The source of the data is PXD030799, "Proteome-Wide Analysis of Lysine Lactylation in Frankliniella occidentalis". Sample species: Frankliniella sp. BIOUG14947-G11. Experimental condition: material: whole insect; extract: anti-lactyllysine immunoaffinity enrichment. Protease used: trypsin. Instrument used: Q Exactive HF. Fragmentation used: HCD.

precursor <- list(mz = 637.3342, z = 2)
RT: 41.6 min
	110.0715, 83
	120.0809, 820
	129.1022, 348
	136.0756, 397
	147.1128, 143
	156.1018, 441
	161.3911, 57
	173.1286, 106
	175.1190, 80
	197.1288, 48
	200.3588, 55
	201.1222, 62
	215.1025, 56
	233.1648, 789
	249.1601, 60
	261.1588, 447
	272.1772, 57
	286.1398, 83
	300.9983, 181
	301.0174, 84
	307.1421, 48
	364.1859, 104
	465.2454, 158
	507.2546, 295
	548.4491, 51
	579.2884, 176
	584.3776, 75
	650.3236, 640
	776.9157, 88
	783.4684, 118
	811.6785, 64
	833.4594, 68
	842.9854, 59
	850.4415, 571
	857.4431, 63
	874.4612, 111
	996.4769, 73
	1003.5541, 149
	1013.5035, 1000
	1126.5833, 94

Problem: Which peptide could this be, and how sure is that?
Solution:
- FLYK[Lactyl]ANGFNK (0.90)

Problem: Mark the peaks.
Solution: y1 +K 147.1128, y4 +GFN 465.2454, y5 +N 579.2884, y6 +A 650.3236, y7 +K[Lactyl] 850.4415, y9 +LY 1126.5833, b2 +FL 261.1588, b8 1013.5035, b8(2+) 507.2546, y1-H2O 129.1022, b8-NH3 996.4769, a2 233.1648, internal YK[Lactyl] 364.1859, imm. F 120.0809, imm. Y 136.0756

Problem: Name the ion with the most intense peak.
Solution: Assignment for m/z 1013.5035: b8, i.e. the first 8 residues (FLYKANGF), charge 1+.